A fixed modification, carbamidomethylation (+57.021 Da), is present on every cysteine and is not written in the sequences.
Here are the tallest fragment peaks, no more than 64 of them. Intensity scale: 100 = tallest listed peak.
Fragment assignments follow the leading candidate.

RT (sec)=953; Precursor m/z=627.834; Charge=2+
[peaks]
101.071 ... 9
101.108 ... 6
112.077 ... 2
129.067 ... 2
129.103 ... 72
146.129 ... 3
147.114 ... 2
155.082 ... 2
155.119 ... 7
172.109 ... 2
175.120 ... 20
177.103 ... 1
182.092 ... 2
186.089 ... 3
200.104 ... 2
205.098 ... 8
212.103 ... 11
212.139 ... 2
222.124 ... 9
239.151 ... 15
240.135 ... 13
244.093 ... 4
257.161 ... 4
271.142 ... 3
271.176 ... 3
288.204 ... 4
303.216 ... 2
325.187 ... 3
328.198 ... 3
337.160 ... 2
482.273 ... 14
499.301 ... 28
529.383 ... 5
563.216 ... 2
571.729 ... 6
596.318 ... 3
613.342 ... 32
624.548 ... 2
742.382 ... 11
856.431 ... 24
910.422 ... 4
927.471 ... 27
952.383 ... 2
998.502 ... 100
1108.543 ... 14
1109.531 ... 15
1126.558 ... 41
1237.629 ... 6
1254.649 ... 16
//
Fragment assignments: 998.502 (y9), 1126.558 (y10), 613.342 (y5), 499.301 (y4), 927.471 (y8), 856.431 (y7), 175.120 (y1), 1254.649 (parent), 239.151 (b2-H2O), 1109.531 (y10-NH3), 1108.543 (y10-H2O), 482.273 (y4-NH3), 240.135 (b2-NH3), 742.382 (y6), 212.103 (internal NP), 101.071 (Q immonium), 101.108 (a1), 288.204 (y2), 910.422 (y8-NH3), 257.161 (b2), 244.093 (internal NE), 271.142 (internal QAA), 186.089 (internal AN), 325.187 (internal PNI), 271.176 (y2-NH3), 328.198 (b3), 596.318 (y5-NH3), 172.109 (internal QA-CO), 200.104 (internal QA)
Potential peptides:
1) KQAANENPNIR - 0.99
Formula: C51H87N19O18; Protein match: Cyclohex-1-ene-1-carbonyl-CoA dehydrogenase (HMPREF9195_00088, A0AA87THK4); Location: 311-321; Order not fixed by the main ion series: P8-N9

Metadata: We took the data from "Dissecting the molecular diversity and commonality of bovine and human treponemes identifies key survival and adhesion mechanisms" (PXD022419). The sample: organism: Treponema sp. T19; material: cell pellet. Peptides were produced with trypsin as the protease. The data come from Q Exactive.